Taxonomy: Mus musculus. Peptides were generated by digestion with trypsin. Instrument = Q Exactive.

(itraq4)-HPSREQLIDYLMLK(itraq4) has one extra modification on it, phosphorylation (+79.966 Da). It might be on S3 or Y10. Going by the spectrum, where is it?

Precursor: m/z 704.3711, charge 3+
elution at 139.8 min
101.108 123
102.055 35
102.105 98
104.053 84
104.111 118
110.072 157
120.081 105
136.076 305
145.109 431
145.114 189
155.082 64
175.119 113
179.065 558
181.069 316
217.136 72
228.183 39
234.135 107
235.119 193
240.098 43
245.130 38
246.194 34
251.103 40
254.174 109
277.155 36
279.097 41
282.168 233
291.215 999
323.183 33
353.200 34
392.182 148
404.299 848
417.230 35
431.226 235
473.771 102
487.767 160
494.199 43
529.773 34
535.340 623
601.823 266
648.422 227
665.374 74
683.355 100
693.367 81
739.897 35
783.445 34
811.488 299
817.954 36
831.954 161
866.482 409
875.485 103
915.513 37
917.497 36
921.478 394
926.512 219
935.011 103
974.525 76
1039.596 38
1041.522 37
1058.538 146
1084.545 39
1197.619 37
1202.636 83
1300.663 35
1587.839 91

The site is S3, and the peptide is written (itraq4)-HPS(ph)REQLIDYLMLK(itraq4). S3 accounts for y5 at 811.488, y6 at 926.512 and y7 at 1039.596, which Y10 cannot do.

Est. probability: 99%
Peak labels:
mz,ion
291.215,y1 +K(itraq4)
404.299,y2 +L
535.340,y3 +M
648.422,y4 +L
811.488,y5 +Y
926.512,y6 +D
1039.596,y7 +I
783.445,y11++
282.168,b1 +(itraq4)-H
817.954,y12-H3PO4++
866.482,y13-H3PO4++
431.226,b6-H3PO4++
974.525,b7-H3PO4
487.767,b7-H3PO4++
1202.636,b9-H3PO4
601.823,b9-H3PO4++
683.355,b10-H3PO4++
739.897,b11-H3PO4++
254.174,a1
217.136,int LM-CO
245.130,int LM
251.103,int DY-CO
277.155,int YL
279.097,int DY
392.182,int IDY
102.055,imm(E)
104.053,imm(M)
110.072,imm(H)
136.076,imm(Y)
145.109,whole tag